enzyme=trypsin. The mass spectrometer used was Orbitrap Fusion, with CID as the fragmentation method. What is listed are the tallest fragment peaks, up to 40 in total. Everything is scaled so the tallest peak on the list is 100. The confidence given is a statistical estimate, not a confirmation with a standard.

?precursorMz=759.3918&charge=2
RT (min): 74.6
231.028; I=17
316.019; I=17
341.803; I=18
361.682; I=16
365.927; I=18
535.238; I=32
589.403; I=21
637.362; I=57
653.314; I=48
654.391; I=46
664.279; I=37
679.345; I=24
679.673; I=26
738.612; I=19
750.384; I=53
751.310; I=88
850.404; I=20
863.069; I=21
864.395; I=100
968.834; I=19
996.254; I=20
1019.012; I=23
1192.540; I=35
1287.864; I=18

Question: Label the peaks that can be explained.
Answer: 864.395 [y7+], 751.310 [y6+], 637.362 [b6-NH3+], 750.384 [precursor-H2O++], 653.314 [y11++], 654.391 [b6+], 664.279 [y5+], 1192.540 [y10+], 535.238 [y4+]

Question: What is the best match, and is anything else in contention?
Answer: VLLDNVLSEEQCR
Conf.: firm